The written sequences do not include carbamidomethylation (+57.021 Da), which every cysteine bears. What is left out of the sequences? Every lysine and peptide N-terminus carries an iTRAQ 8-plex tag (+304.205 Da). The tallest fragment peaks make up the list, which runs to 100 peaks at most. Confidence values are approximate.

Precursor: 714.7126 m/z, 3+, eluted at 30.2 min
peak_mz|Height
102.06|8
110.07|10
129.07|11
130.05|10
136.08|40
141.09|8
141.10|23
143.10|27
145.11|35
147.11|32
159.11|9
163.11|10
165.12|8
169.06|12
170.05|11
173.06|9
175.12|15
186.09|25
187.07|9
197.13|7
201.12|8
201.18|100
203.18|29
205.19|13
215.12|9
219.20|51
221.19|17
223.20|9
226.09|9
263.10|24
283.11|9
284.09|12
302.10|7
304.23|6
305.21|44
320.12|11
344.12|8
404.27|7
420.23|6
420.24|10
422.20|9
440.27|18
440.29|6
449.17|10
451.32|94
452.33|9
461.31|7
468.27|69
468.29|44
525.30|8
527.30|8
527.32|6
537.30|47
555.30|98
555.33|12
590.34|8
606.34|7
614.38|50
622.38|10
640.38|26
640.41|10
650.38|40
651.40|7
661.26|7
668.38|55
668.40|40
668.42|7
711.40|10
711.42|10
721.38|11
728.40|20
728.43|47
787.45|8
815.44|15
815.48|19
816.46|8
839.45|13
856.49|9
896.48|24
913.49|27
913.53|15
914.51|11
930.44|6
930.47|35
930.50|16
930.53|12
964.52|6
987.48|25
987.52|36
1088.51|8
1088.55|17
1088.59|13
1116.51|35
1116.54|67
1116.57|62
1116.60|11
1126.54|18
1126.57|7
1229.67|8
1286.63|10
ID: YSIFDGEIGQNYK
Confidence: 0.99
Elemental formula: C84[13C]14H148N22[15N]2O29
Calculated monoisotopic mass: 2141.1254 Da
Error: -4.4 ppm
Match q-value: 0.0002
From protein: Bet v I/Major latex protein domain-containing protein (Ahy_B07g088131, A0A444YDU9)
Protein's organism: Arachis hypogaea
Neutral mass: 2141.116 Da
Residues the ladder does not order: Y1-S2, F4-D5
Assignments:
451.32 → y1
614.38 → y2
728.43 → y3
856.49 → y4
913.49 → y5
555.30 → b2
668.40 → b3
930.50 → b5
987.52 → b6
1116.54 → b7
1286.63 → b9
711.40 → y3-NH3
839.45 → y4-NH3
420.23 → y4-NH3^2
896.48 → y5-NH3
537.30 → b2-H2O
650.38 → b3-H2O
440.27 → a1
527.32 → a2
1088.55 → a7
302.10 → int. DGE
320.12 → int. FDG
136.08 → immonium Y
305.21 → whole tag

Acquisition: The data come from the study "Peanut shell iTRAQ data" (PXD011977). Sample source (organism): Arachis hypogaea. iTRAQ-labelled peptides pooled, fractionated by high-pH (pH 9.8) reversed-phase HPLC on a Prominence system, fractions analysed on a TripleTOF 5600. For digestion, trypsin was used. The instrument was TripleTOF 5600.